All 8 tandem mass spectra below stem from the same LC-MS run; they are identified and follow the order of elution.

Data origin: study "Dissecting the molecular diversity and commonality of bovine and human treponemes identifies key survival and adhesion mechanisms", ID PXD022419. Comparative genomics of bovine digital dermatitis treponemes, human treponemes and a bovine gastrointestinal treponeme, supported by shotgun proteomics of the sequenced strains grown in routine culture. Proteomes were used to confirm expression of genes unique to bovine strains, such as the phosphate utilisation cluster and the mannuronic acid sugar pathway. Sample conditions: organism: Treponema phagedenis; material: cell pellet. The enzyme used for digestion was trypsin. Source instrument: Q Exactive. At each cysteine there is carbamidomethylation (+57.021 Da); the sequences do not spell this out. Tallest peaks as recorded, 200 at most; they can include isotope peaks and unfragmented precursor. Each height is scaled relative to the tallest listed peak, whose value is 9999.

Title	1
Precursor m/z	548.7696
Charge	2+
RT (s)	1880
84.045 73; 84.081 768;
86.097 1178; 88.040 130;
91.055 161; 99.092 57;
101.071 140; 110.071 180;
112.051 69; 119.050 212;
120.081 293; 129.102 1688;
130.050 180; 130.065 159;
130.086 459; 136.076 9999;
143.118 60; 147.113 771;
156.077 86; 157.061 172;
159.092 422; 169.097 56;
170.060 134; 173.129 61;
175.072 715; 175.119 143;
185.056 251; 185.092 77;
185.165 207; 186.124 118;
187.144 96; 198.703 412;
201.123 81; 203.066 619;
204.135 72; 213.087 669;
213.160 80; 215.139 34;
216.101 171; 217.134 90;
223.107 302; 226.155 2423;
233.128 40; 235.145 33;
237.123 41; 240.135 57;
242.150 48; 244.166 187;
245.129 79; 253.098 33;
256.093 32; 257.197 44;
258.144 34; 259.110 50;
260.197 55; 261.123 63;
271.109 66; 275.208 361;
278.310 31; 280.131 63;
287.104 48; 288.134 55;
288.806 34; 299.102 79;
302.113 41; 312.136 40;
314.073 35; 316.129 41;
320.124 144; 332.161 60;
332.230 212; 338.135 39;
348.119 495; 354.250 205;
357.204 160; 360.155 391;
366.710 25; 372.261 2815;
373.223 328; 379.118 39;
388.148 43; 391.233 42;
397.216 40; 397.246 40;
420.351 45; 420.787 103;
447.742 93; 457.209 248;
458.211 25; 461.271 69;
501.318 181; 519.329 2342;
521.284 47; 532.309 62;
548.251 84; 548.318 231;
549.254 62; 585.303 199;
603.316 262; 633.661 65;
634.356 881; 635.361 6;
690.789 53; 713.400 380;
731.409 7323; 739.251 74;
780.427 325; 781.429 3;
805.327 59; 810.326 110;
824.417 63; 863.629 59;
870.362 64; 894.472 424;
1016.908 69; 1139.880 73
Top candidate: DSYPDFPKK
Reliability: high, 99%
Lower-ranked matches: n/a
Monoisotopic mass: 1095.5237 Da; Bond coverage: 7 of 8; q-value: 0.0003
Fragment ions:
* 136.076 = imm(Y)
* 731.409 = y6
* 372.261 = y3
* 226.155 = int PK
* 519.329 = y4
* 129.102 = y1-H2O
* 634.356 = y5
* 147.113 = y1
* 84.081 = imm(K-NH3)
* 175.072 = a2
* 213.087 = int PD
* 203.066 = b2
* 348.119 = b3-H2O
* 130.086 = y1-NH3
* 894.472 = y7
* 360.155 = int PDF
* 713.400 = y6-H2O
* 275.208 = y2
* 373.223 = int FPK
* 120.081 = imm(F)
* 185.056 = b2-H2O
* 457.209 = int PDFP
* 354.250 = y3-H2O
* 585.303 = int PDFPK
* 501.318 = y4-H2O
* 357.204 = y6-H2O^2+
* 88.040 = a1
* 447.742 = y7^2+
* 217.134 = int FP-CO
* 245.129 = int FP
* 185.092 = int PD-CO
* 261.123 = int YP
* 257.197 = y2-H2O
* 233.128 = int YP-CO
* 338.135 = a3
* 458.211 = int PDFP isotope
* 635.361 = y5 isotope

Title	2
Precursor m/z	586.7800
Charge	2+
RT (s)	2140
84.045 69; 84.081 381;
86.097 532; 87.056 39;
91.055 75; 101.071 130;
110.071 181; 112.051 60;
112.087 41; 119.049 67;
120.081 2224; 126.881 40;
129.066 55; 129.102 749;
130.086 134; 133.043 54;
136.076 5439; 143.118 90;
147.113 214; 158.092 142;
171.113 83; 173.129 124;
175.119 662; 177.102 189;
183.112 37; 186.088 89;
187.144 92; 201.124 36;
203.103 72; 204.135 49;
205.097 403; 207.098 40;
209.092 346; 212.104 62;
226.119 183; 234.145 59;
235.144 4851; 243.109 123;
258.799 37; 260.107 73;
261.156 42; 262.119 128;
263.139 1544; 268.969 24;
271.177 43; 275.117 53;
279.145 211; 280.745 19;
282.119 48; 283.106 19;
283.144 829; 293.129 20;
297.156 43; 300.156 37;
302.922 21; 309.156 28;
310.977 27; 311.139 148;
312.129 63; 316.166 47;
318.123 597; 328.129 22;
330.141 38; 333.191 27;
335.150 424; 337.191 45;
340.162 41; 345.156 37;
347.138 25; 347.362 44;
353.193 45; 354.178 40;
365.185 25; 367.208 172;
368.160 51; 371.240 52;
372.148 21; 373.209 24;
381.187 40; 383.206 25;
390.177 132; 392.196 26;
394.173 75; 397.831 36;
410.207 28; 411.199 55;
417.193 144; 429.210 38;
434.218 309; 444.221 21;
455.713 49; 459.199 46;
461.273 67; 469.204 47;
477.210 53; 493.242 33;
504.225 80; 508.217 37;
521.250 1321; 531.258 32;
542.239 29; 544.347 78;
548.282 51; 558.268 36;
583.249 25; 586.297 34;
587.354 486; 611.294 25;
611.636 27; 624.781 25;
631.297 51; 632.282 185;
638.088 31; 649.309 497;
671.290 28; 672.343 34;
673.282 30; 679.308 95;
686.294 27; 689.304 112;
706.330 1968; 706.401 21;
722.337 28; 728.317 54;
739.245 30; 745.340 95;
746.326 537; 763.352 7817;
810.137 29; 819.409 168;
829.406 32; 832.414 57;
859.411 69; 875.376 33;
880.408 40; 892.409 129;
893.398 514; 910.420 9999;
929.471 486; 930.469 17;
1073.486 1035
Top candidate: VYFGGQSVCR
Reliability: high, 99%
Lower-ranked matches: n/a
Monoisotopic mass: 1171.5444 Da; Bond coverage: 9 of 9; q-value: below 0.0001
Fragment ions:
* 910.420 = y8
* 763.352 = y7
* 136.076 = imm(Y)
* 235.144 = a2
* 120.081 = imm(F)
* 706.330 = y6
* 263.139 = b2
* 521.250 = y4
* 1073.486 = y9
* 283.144 = int YF-CO
* 175.119 = y1
* 318.123 = y2-NH3
* 746.326 = y7-NH3
* 893.398 = y8-NH3
* 649.309 = y5
* 335.150 = y2
* 205.097 = int FG
* 434.218 = y3
* 177.102 = int FG-CO
* 632.282 = y5-NH3
* 311.139 = int YF
* 417.193 = y3-NH3
* 158.092 = y1-NH3
* 390.177 = int FGGQ
* 101.071 = imm(Q)
* 892.409 = y8-H2O
* 262.119 = int FGG
* 243.109 = int GGQ
* 689.304 = y6-NH3
* 745.340 = y7-H2O
* 186.088 = int GQ
* 504.225 = y4-NH3
* 260.107 = int VC
* 84.045 = imm(Q-NH3)
* 133.043 = imm(C(cam))
* 368.160 = int YFG
* 631.297 = y5-H2O
* 455.713 = y8^2+
* 112.087 = imm(R-NH3)
* 330.141 = int GGQS
* 345.156 = y6-NH3^2+
* 410.207 = b3
* 392.196 = b3-H2O
* 347.138 = int SVC

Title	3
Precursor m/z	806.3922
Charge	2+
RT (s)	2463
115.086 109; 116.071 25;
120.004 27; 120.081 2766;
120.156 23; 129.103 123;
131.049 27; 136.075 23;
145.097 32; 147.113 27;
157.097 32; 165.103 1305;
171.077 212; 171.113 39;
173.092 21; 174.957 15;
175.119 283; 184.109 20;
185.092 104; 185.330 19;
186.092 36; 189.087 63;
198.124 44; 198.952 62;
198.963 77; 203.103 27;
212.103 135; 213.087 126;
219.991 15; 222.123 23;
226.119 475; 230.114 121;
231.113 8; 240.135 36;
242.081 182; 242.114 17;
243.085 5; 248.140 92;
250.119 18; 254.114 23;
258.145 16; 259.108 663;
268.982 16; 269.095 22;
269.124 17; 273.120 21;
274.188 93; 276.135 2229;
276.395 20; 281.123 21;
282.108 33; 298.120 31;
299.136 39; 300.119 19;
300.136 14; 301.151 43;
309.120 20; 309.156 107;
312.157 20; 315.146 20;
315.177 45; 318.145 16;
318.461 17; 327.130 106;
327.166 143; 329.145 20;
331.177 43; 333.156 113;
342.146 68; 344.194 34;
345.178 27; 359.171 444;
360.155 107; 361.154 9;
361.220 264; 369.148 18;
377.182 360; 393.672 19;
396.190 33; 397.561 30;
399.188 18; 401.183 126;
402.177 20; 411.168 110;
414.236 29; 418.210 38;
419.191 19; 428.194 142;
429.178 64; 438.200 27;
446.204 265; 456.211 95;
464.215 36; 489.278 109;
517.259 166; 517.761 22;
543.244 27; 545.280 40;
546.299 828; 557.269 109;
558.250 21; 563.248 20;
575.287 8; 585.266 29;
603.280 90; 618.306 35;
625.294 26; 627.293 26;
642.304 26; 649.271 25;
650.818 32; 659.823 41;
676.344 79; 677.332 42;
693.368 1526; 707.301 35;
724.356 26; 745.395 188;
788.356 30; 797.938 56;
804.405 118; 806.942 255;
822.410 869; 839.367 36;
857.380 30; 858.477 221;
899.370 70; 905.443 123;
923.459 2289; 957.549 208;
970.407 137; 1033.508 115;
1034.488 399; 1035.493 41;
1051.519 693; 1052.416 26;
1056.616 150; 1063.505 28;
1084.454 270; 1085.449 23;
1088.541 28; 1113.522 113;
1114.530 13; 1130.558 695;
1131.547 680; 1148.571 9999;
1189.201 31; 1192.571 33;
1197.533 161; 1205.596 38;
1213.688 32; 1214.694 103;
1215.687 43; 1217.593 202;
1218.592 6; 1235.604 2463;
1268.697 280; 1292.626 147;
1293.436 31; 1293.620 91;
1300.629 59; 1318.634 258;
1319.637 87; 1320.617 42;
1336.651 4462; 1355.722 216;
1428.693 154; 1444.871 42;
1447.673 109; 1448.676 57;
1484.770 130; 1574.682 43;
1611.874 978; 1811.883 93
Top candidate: FQTSPQTEFGQSVR
Reliability: high, 99%
Lower-ranked matches: n/a
Monoisotopic mass: 1610.7689 Da; Bond coverage: 12 of 13; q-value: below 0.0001
Fragment ions:
* 1148.571 = y10
* 1336.651 = y12
* 120.081 = imm(F)
* 1235.604 = y11
* 923.459 = y8
* 276.135 = b2
* 693.368 = y6
* 822.410 = y7
* 546.299 = y5
* 1130.558 = y10-H2O
* 1051.519 = y9
* 1131.547 = y10-NH3
* 259.108 = b2-NH3
* 226.119 = int PQ
* 359.171 = b3-H2O
* 1034.488 = y9-NH3
* 377.182 = b3
* 175.119 = y1
* 446.204 = b4-H2O
* 361.220 = y3
* 1318.634 = y12-H2O
* 171.077 = int TS-H2O
* 1217.593 = y11-H2O
* 517.259 = y9-H2O^2+
* 327.166 = int PQT
* 212.103 = int QT-H2O
* 905.443 = y8-H2O
* 230.114 = int QT
* 804.405 = y7-H2O
* 1033.508 = y9-H2O
* 333.156 = int FGQ
* 1447.673 = y13-NH3
* 489.278 = y4
* 360.155 = b3-NH3
* 309.156 = int PQT-H2O
* 185.092 = int SP
* 456.211 = int PQTE
* 274.188 = y2
* 248.140 = a2
* 603.280 = int PQTEF
* 1319.637 = y12-H2O isotope
* 676.344 = y6-NH3
* 189.087 = int TS
* 1448.676 = y13-NH3 isotope
* 198.124 = int PQ-CO
* 1035.493 = y9-NH3 isotope
* 659.823 = y12-H2O^2+
* 464.215 = b4
* 618.306 = y11^2+
* 344.194 = y3-NH3
* 157.097 = int SP-CO
* 517.761 = y9-H2O^2+ isotope
* 273.120 = int GQS
* 1218.592 = y11-H2O isotope
Probable second peptide in the scan: TAAGIINASYGCAGER (2+), giving b2 173.092, b4 301.151, b5 414.236, y6 649.271, y8 899.370, y9 970.407, y10 1084.454, y11 1197.533

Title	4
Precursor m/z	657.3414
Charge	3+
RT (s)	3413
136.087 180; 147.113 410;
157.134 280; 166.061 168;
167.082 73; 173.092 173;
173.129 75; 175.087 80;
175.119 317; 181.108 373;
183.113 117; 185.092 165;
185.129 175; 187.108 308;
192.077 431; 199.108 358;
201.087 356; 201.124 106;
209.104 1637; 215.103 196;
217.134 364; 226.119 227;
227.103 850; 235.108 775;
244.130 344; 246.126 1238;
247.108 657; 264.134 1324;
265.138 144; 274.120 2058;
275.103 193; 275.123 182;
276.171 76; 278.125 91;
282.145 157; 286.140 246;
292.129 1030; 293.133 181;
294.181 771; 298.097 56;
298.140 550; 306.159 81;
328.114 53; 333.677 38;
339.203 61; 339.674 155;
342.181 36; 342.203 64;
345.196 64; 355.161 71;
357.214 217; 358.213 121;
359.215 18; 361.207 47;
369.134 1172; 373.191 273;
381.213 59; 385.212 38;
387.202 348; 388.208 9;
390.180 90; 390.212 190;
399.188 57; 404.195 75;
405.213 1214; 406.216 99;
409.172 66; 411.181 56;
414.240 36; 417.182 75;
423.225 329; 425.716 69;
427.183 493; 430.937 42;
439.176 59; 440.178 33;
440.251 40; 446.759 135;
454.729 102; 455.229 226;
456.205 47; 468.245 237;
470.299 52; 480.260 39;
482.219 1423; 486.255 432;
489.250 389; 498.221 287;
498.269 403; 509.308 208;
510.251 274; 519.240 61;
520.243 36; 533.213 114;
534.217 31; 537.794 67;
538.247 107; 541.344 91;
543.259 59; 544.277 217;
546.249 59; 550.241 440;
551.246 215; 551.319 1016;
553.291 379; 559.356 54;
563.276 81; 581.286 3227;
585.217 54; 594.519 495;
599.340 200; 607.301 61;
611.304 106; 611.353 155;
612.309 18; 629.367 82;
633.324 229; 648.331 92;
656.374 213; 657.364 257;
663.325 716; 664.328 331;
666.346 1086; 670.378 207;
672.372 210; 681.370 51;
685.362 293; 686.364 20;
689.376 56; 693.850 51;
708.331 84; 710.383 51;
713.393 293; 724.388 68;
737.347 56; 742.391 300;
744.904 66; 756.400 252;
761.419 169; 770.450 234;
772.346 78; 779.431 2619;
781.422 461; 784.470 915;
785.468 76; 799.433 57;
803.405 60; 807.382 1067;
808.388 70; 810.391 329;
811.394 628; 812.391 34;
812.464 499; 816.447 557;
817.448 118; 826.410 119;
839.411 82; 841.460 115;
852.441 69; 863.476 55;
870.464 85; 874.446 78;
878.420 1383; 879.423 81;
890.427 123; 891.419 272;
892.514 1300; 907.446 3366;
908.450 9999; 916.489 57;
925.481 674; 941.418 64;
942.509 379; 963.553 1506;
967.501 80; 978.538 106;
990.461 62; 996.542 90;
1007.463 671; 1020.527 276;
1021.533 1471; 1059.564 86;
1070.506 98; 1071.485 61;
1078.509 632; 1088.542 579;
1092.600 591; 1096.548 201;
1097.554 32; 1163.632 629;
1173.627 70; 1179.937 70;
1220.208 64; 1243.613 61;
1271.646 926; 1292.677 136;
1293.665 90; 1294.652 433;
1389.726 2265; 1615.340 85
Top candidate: AHCIVPEAEAILDKEFK
Reliability: high, 99%
Lower-ranked matches: n/a
Monoisotopic mass: 1968.9979 Da; Bond coverage: 15 of 16; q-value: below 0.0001
Fragment ions:
* 581.286 = b5
* 779.431 = y6
* 1389.726 = y12
* 209.104 = b2
* 963.553 = y8
* 482.219 = b4
* 878.420 = b8
* 892.514 = y7
* 405.213 = y3-H2O
* 369.134 = b3
* 666.346 = y5
* 807.382 = b7
* 551.319 = y4
* 294.181 = y2
* 1007.463 = b9
* 1078.509 = b10
* 1163.632 = y10
* 1092.600 = y9
* 298.140 = int PEA
* 427.183 = int PEAE
* 486.255 = int LDKE
* 147.113 = y1
* 553.291 = a5
* 181.108 = a2
* 423.225 = y3
* 498.221 = int PEAEA
* 510.251 = int HCIV
* 373.191 = int CIV
* 357.214 = int LDK
* 761.419 = y6-H2O
* 282.145 = b5-H2O^2+
* 339.674 = b6^2+
* 1292.677 = y11
* 446.759 = y7^2+
* 611.304 = int PEAEAI
* 406.216 = y3-H2O isotope
* 648.331 = y5-H2O
* 879.423 = b8 isotope
* 563.276 = b5-H2O
* 276.171 = y2-H2O
* 404.195 = b7^2+
* 808.388 = b7 isotope
* 537.794 = y9-H2O^2+
* 744.904 = y13^2+
* 342.203 = int ILD
* 381.213 = y6-H2O^2+
* 411.181 = int HCI
* 470.299 = int ILDK
* 333.677 = y5^2+
* 520.243 = int DKEF
* 612.309 = int PEAEAI isotope
Probable second peptide in the scan: DFQTENEYTVMIHVDK (3+), giving y3 361.207, y4 498.269, y5 611.353, y6 742.391, y7 841.460, y8 942.509

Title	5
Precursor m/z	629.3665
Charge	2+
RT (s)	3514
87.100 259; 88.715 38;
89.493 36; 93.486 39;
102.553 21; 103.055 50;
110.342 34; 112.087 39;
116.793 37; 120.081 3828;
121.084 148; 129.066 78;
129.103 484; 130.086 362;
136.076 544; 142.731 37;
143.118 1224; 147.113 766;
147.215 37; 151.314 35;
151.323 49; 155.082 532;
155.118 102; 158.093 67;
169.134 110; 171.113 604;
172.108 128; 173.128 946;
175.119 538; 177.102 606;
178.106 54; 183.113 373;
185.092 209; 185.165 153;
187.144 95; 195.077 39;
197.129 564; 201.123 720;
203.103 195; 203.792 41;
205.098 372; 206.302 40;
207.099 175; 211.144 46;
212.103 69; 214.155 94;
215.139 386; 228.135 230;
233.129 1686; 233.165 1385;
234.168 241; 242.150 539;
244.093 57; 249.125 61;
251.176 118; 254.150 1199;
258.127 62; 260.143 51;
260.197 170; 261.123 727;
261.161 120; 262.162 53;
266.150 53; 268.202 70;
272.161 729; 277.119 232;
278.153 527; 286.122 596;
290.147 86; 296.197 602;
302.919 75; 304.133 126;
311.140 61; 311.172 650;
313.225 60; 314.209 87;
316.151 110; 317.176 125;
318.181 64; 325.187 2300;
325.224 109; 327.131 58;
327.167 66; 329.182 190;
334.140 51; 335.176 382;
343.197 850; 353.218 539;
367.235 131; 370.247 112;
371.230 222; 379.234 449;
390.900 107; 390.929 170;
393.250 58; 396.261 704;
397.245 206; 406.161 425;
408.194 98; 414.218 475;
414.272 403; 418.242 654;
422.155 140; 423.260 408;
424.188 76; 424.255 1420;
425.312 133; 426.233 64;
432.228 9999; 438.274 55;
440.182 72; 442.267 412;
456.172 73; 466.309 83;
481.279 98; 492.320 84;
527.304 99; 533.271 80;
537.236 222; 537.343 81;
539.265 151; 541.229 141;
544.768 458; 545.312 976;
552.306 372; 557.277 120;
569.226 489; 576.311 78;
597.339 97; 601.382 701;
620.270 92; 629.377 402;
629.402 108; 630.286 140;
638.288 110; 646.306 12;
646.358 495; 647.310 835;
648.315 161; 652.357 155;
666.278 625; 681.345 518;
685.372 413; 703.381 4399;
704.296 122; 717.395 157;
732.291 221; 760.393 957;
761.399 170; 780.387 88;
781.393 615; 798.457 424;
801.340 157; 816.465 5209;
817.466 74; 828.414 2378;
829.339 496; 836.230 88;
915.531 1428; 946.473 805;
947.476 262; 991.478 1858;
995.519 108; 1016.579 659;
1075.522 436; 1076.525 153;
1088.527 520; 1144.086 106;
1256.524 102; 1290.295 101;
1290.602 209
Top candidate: AGLTVIGTLPGMK
Reliability: high, 99%
Lower-ranked matches: n/a
Monoisotopic mass: 1256.7162 Da; Bond coverage: 11 of 12; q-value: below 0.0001
Fragment ions:
* 432.228 = y4
* 816.465 = y8
* 703.381 = y7
* 325.187 = b4-H2O
* 915.531 = y9
* 424.255 = b5-H2O
* 143.118 = int GL-CO
* 254.150 = int GLT-H2O
* 545.312 = y5
* 173.128 = int TV-CO
* 343.197 = b4
* 147.113 = y1
* 272.161 = int GLT
* 261.123 = y2-NH3
* 201.123 = int TV
* 1016.579 = y10
* 171.113 = int GL
* 296.197 = int LTV-H2O
* 286.122 = int PGM
* 197.129 = int LT-H2O
* 242.150 = b3
* 155.082 = int PG
* 278.153 = y2
* 646.358 = y6
* 129.103 = y1-H2O
* 414.218 = y4-H2O
* 798.457 = y8-H2O
* 685.372 = y7-H2O
* 442.267 = b5
* 414.272 = a5
* 215.139 = int LT
* 335.176 = y3
* 183.113 = int TV-H2O
* 130.086 = y1-NH3
* 371.230 = int GLTV
* 187.144 = int LT-CO
* 214.155 = a3
* 314.209 = int LTV
* 537.343 = b6-H2O
* 129.066 = b2
* 817.466 = y8 isotope
* 260.143 = y2-H2O
* 211.144 = int LP
Probable second peptide in the scan: FIGFETNEWLNDKDR (3+), giving y1 175.119, b2 261.161, y2 290.147, b3 318.181, y3 418.242, y4 533.271, y5 647.310, y6 760.393, y7 946.473, y8 1075.522, y10 1290.602

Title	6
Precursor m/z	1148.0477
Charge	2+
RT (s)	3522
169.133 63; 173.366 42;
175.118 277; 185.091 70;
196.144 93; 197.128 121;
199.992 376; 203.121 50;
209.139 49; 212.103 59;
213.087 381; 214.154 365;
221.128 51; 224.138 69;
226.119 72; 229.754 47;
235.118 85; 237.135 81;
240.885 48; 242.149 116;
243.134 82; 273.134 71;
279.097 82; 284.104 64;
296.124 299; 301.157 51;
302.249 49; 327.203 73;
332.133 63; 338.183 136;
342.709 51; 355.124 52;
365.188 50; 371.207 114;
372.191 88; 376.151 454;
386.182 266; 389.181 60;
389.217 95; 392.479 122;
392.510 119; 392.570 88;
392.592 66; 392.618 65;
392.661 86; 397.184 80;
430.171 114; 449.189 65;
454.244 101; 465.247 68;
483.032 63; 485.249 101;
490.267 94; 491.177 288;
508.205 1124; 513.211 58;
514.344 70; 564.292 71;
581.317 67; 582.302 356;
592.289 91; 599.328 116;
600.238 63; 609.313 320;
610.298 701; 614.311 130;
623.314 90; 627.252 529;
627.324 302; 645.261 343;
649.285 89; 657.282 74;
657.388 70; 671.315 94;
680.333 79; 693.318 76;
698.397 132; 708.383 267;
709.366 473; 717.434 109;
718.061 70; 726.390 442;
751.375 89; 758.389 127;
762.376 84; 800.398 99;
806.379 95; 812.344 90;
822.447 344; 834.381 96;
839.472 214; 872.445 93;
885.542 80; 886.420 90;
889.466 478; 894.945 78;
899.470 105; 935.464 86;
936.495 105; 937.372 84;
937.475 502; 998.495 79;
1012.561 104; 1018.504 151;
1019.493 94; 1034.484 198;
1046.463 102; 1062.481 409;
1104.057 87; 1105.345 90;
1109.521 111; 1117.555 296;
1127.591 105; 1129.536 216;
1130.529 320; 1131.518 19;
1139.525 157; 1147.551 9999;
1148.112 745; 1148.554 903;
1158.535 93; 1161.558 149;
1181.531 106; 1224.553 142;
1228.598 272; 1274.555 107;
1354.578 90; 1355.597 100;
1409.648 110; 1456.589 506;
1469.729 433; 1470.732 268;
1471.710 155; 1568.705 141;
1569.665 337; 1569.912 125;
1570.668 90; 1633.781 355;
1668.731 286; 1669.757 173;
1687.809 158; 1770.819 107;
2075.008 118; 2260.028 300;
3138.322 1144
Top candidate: QIFTHVIDYQLEYHPDYN
Reliability: fairly high, 90%
Lower-ranked matches: n/a
Monoisotopic mass: 2294.0644 Da; Bond coverage: 12 of 17; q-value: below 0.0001
Fragment ions:
* 508.205 = y4
* 610.298 = b5-NH3
* 627.252 = y5-H2O
* 1456.589 = y11
* 937.475 = b8-NH3
* 709.366 = b6-NH3
* 376.151 = int PDY
* 726.390 = b6
* 1469.729 = b12-H2O
* 213.087 = int PD
* 214.154 = a2
* 1633.781 = b13-NH3
* 822.447 = b7-NH3
* 645.261 = y5
* 1569.665 = y12
* 609.313 = b5-H2O
* 627.324 = b5
* 296.124 = y2
* 1117.555 = b9
* 491.177 = y4-NH3
* 1668.731 = y13
* 1228.598 = b10-NH3
* 1470.732 = b12-H2O isotope
* 708.383 = b6-H2O
* 386.182 = int FTH
* 839.472 = b7
* 1139.525 = precursor-NH3^2+
* 338.183 = int THV
* 698.397 = a6
* 614.311 = b10-H2O^2+
* 599.328 = a5
* 242.149 = b2
* 430.171 = int EYH
* 371.207 = b3-H2O
* 1770.819 = b14-NH3
* 936.495 = b8-H2O
* 485.249 = int FTHV
* 389.217 = b3
* 490.267 = b4
* 623.314 = b10^2+
* 1570.668 = y12 isotope
* 372.191 = b3-NH3
* 235.118 = int HP
* 937.372 = y7
* 279.097 = y2-NH3
* 243.134 = int LE
* 237.135 = int HV
* 185.091 = int PD-CO
* 224.138 = b2-H2O
* 465.247 = int HVID
* 513.211 = int YHPD
* 209.139 = int HV-CO

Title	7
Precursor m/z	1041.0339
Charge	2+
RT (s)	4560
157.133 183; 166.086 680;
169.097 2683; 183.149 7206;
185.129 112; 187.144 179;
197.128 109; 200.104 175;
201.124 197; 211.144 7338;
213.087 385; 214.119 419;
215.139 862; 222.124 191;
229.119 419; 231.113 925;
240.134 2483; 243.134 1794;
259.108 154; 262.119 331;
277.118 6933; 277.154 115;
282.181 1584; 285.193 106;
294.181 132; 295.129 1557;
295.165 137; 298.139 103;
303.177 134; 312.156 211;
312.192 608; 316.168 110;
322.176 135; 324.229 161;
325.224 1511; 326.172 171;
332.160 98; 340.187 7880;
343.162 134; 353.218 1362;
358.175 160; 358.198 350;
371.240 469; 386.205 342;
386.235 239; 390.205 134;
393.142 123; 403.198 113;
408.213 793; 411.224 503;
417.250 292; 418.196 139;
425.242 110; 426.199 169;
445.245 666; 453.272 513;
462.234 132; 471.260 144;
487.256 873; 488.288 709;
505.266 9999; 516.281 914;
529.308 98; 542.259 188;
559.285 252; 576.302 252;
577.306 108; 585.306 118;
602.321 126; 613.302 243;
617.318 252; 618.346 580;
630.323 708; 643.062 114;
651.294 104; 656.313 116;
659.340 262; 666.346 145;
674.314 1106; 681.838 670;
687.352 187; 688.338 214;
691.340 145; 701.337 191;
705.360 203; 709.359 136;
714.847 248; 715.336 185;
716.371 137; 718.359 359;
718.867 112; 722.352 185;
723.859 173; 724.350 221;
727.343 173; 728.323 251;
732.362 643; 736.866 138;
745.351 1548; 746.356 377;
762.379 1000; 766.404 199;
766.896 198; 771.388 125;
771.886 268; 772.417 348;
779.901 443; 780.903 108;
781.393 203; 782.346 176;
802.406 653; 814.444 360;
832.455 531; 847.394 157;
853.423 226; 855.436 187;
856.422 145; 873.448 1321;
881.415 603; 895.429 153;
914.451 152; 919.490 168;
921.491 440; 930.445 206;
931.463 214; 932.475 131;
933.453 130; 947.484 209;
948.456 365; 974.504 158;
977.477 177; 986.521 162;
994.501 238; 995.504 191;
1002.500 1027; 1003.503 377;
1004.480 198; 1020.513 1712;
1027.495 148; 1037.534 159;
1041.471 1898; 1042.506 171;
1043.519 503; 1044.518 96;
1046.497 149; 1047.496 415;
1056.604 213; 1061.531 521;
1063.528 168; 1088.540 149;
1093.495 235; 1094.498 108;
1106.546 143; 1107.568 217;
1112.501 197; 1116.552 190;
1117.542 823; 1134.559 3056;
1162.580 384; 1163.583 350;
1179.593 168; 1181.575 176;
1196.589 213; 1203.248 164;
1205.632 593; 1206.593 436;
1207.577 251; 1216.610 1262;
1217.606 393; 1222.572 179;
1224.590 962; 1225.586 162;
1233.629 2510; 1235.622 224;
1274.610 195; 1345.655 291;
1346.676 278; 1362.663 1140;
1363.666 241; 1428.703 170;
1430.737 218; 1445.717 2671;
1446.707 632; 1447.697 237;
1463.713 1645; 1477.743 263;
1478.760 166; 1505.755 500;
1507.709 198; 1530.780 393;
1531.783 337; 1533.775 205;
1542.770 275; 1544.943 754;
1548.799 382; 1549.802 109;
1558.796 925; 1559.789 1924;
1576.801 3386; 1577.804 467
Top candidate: APALYNDKFNVETLPLEF
Reliability: high, 99%
Lower-ranked matches: n/a
Monoisotopic mass: 2080.0517 Da; Bond coverage: 16 of 17; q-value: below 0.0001
Fragment ions:
* 505.266 = y4
* 340.187 = int PLE
* 211.144 = int LP
* 183.149 = int LP-CO
* 277.118 = y2-H2O
* 1576.801 = b14
* 1134.559 = b10
* 169.097 = b2
* 1445.717 = b13-H2O
* 1233.629 = b11
* 240.134 = b3
* 243.134 = int LE
* 1020.513 = b9
* 1463.713 = b13
* 282.181 = int PAL
* 295.129 = y2
* 745.351 = b7
* 325.224 = a4
* 353.218 = b4
* 873.448 = b8
* 1216.610 = b11-NH3
* 1362.663 = b12
* 674.314 = int PALYND
* 1002.500 = b9-H2O
* 1558.796 = b14-H2O
* 516.281 = b5
* 487.256 = y4-H2O
* 215.139 = int TL
* 1117.542 = b10-NH3
* 408.213 = y3
* 488.288 = a5
* 630.323 = b6
* 166.086 = y1
* 681.838 = b12^2+
* 445.245 = int PALY
* 732.362 = b13^2+
* 312.192 = int TLP
* 1205.632 = a11
* 618.346 = y5
* 453.272 = int LPLE
* 1577.804 = b14 isotope
* 779.901 = b14-H2O^2+
* 214.119 = int NV
* 229.119 = int VE
* 1217.606 = b11-NH3 isotope
* 1548.799 = a14
* 746.356 = b7 isotope
* 1003.503 = b9-H2O isotope
* 262.119 = int FN
* 559.285 = int PALYN
* 617.318 = b11^2+
* 728.323 = b7-NH3
* 613.302 = b6-NH3
* 1363.666 = b12 isotope
* 201.124 = int VE-CO
* 222.124 = b3-H2O
* 1116.552 = b10-H2O
* 855.436 = b8-H2O
* 157.133 = int AL-CO
* 187.144 = int TL-CO
* 727.343 = b7-H2O
* 324.229 = int LPL
* 358.175 = int NDK
* 856.422 = b8-NH3
* 322.176 = int PLE-H2O
* 390.205 = y3-H2O
* 343.162 = int NVE
* 294.181 = int TLP-H2O
* 462.234 = int ALYN
* 393.142 = int YND
* 277.154 = int LY
* 185.129 = int AL
* 197.128 = int TL-H2O
* 1549.802 = a14 isotope

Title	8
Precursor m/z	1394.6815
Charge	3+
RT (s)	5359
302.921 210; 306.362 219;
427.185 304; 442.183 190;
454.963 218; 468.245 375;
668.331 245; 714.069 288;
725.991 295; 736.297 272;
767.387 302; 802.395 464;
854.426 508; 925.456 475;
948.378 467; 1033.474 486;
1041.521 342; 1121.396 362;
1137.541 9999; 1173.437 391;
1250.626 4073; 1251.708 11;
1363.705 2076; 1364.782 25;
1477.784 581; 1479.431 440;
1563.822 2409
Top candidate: EVDTPLFSGSPLLTDPENDGYSNAVSLILPDASVAESYAK
Reliability: fairly high, 90%
Lower-ranked matches: n/a
Monoisotopic mass: 4181.0216 Da; Bond coverage: 11 of 39; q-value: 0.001
Fragment ions:
* 1137.541 = y11
* 1250.626 = y12
* 1563.822 = y15
* 1363.705 = y13
* 854.426 = y8
* 1033.474 = b10
* 925.456 = y9
* 802.395 = b7
* 468.245 = y4
* 427.185 = b4-H2O
* 767.387 = y7
* 668.331 = y6